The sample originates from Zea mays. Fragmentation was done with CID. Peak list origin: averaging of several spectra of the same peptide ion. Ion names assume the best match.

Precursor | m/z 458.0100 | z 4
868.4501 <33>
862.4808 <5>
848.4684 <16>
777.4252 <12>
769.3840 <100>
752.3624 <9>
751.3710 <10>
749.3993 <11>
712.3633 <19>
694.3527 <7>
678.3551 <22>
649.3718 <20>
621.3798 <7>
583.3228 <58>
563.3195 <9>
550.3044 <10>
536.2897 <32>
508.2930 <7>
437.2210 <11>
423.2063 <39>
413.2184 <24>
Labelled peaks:
y(3)	413.2184
y(5)	583.3228
y(6)	712.3633
y(7)	769.3840
y(8)	868.4501
b(3)	423.2063
b(4)	536.2897
b(5)	649.3718
b(6)	777.4252
b(7)	848.4684
y(4)-H2O	508.2930
y(6)-H2O	694.3527
y(7)-H2O	751.3710
y(7)-NH3	752.3624
a(5)	621.3798
int WHL	437.2210
int WHLI	550.3044
Sequence: VWHLIQALVGEGLTHR
Est. probability: 0.99
Formula: C84H133N25O21
Calculated mass: 1828.0108 Da
Residues whose order the peaks leave open: V1-H3, G12-L13, T14-R16